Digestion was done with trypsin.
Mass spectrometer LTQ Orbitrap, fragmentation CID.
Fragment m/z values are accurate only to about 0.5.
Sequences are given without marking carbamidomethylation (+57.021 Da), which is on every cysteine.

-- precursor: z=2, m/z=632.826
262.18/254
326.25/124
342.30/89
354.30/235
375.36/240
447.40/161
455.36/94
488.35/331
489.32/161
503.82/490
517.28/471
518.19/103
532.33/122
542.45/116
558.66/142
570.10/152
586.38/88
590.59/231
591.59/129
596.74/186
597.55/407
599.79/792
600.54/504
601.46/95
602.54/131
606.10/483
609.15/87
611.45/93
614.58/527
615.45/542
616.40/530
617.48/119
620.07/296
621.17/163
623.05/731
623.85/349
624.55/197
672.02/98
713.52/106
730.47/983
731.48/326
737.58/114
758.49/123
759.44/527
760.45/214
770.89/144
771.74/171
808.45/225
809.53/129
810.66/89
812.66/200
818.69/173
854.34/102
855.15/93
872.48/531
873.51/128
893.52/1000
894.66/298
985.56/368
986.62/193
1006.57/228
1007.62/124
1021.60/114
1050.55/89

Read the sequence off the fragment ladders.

Precursor m/z = 632.826, charge = 2+, neutral mass = 1263.637 Da.

The y ions, taken from the C-terminus, build up from water plus a proton (19.018):
y2 262.18: +243.16 = perhaps D + K/Q, or E + N, or G + W, or R + S (order unknown)
y3 375.36: +113.18 = L/I
y4 488.35: +112.99 = L/I
y5 616.40: +128.05 = K/Q
y6 730.47: +114.07 = N
y7 893.52: +163.05 = Y
y8 1006.57: +113.05 = L/I
Last y ion to whole peptide (MH+): 258.07 = a mass that would fit E + E

Together the steps give {258.07}LYN(K/Q)LL{243.16}, with each open stretch written as its mass. Each L may be isoleucine.

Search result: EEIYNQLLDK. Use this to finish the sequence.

258.07 = EE (calculated 258.085)
243.16 = DK (calculated 243.122)
The whole peptide comes to 1263.635 Da, against 1263.637 measured.

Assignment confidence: confident, 99%
Ions assigned: 262.18 = y2, 375.36 = y3, 488.35 = y4, 616.40 = y5, 730.47 = y6, 893.52 = y7, 447.40 = y7++, 1006.57 = y8, 503.82 = y8++, 354.30 = b3-H2O, 517.28 = b4-H2O, 872.48 = b7-H2O, 985.56 = b8-H2O, 518.19 = b4-H2O isotope, 617.48 = y5 isotope, 731.48 = y6 isotope, 873.51 = b7-H2O isotope, 894.66 = y7 isotope, 986.62 = b8-H2O isotope, 1007.62 = y8 isotope